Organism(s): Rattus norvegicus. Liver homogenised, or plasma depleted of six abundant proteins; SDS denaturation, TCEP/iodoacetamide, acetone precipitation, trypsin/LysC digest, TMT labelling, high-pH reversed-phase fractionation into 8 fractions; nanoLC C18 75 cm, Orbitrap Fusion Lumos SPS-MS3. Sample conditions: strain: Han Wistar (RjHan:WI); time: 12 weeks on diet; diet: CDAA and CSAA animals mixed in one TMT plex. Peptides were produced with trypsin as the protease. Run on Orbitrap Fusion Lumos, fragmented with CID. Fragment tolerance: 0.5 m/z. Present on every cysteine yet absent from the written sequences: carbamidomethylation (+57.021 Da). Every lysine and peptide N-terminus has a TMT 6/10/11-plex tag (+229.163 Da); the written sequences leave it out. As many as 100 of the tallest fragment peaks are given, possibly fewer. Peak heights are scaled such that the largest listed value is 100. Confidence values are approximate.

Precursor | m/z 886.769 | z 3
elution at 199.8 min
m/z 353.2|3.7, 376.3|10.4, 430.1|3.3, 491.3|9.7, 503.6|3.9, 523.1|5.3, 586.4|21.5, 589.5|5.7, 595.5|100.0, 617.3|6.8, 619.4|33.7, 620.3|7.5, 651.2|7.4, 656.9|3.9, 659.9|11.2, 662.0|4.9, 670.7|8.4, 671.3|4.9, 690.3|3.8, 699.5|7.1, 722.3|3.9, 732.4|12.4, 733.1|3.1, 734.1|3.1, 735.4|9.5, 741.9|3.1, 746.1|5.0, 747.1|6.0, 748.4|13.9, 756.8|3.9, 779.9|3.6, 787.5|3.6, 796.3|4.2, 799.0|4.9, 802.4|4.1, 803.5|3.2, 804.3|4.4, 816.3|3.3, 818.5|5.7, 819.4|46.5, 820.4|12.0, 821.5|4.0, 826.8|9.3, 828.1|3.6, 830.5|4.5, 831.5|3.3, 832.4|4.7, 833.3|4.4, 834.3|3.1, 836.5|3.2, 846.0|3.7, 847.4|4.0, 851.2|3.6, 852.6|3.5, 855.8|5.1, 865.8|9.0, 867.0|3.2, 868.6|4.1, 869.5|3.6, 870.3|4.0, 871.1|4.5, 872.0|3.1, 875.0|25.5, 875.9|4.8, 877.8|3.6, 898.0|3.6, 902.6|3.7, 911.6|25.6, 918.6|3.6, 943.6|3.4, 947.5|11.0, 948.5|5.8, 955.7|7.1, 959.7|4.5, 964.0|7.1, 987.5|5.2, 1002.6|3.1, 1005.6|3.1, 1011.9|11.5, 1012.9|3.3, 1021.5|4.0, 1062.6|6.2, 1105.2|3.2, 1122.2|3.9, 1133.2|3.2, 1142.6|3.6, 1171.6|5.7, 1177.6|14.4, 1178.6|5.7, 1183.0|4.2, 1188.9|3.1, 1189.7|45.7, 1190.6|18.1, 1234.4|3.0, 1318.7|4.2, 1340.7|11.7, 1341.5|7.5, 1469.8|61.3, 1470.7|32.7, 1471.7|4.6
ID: EFLEAQDDYEPSWSLQDK (0.99)
Modified residues: only the fixed ones; Elemental formula: C114[13C]8H178N24[15N]2O40; Calculated mass: 2657.2903 Da; Cleavages seen: 10 of 17; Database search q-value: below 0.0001; Protein's organism: Rattus norvegicus; Observed mass: 2657.285 Da
Assigned peaks: y1 at 376.3, y2 at 491.3, y8++ at 595.5, y3 or b3 at 619.4, y9++ at 659.9, b9++ at 670.7, y4 at 732.4, b10++ at 735.4, b4 at 748.4, y11++ at 799.0, y5 or b5 at 819.4, b13-H2O++ or y13-H2O++ at 911.6, b6 at 947.5, b6 iso1 at 948.5, y6-H2O at 987.5, y6 at 1005.6, b7 at 1062.6, y8-H2O at 1171.6, b8 at 1177.6, b8 iso1 at 1178.6, y8 at 1189.7, y8 iso1 at 1190.6, y9 at 1318.7, b9 at 1340.7, b9 iso1 at 1341.5, b10 at 1469.8, b10 iso1 at 1470.7